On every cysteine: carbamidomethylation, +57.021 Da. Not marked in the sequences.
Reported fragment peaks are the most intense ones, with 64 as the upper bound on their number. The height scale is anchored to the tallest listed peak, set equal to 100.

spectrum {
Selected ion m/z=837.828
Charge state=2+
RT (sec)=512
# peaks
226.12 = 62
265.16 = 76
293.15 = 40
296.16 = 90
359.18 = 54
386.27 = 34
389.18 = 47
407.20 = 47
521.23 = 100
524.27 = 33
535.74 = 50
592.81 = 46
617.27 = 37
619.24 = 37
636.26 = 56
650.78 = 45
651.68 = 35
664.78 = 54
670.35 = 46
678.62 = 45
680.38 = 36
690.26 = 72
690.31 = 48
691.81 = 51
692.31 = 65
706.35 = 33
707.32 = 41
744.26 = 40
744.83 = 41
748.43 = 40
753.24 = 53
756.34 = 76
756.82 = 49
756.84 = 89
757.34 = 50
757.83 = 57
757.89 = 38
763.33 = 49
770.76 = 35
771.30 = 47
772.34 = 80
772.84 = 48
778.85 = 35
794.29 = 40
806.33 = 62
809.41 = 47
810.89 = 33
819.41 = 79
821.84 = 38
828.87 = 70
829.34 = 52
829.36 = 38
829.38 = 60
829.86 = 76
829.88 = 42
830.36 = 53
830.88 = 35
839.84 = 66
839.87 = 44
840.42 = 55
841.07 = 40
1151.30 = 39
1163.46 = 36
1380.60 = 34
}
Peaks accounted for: 296.16 -> y2+ +YN, 524.27 -> y4+ +VE, 680.38 -> y5+ +R, 809.41 -> y6+ +E, 691.81 -> y11++, 756.34 -> y12++ +E, 293.15 -> b2+ +YE, 407.20 -> b3+ +N, 521.23 -> b4+ +N, 636.26 -> b5+ +D, 1151.30 -> b9+, 389.18 -> b3-H2O+, 619.24 -> b5-NH3+, 265.16 -> a2+, 828.87 -> precursor-H2O++
Match: YENNDDDERVEYN
Conf.: almost certain, 99%
Molecular formula: C68H95N19O31; Theoretical neutral mass: 1673.6441 Da; Backbone bonds with an ion: 9 of 12; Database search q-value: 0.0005; Species: Saccharomyces cerevisiae; Measured neutral mass: 1673.641 Da

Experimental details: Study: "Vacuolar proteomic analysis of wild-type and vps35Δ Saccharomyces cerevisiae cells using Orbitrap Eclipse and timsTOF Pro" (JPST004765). The sample is from Saccharomyces cerevisiae. The proteins underwent trypsin digestion. Fragment masses are of low resolution, good to about 0.5 m/z.